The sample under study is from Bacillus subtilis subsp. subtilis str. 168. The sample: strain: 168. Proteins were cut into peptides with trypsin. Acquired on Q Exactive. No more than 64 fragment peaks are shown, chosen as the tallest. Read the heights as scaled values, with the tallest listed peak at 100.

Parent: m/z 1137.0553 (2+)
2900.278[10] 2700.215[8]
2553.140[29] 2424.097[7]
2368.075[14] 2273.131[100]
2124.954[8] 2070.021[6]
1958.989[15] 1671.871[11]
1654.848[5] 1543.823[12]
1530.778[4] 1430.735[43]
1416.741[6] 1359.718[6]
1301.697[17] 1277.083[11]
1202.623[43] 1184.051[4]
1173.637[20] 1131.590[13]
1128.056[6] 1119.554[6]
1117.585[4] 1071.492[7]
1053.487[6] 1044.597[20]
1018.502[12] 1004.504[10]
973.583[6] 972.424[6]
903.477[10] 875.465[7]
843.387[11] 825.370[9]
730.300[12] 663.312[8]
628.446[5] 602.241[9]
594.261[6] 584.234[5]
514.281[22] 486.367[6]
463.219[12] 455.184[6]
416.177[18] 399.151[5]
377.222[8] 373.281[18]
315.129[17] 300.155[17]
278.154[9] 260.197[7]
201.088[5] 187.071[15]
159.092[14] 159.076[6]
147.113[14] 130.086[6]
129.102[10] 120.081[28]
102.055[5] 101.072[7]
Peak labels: y1 (147.11); y2 (278.15); y3 (377.22); y4 (514.28); y7 (903.48); y8 (1018.50); y9 (1131.59); y10 (1202.62); y11 (1301.70); y12 (1430.74); y13 (1543.82); y14 (1671.87); y17 (1958.99); b2 (187.07); b3 (315.13); b4 (416.18); b6 (602.24); b7 (730.30); b8 (843.39); b9 (972.42); b10 (1071.49); y1-18 (129.10); y1-17 (130.09); y14-17 (1654.85); y18-17 (2070.02); b4-17 (399.15); b5-18 (455.18); b6-18 (584.23); b8-18 (825.37); b10-18 (1053.49); a2 (159.08); precursor-18^2 (1128.06); internal EVA (300.16); imm(Q) (101.07); imm(E) (102.06); imm(F) (120.08)
Assignment: DAQTGEQIEVALDEFIHVMK, 0.99
Mods: none; Molecular formula: C99H157N25O34S; Error: -3.7 ppm; Matched intensity: 55%; Bonds covered: 15 of 19; Order taken from the database: D1-A2, G5-E6, E14-I16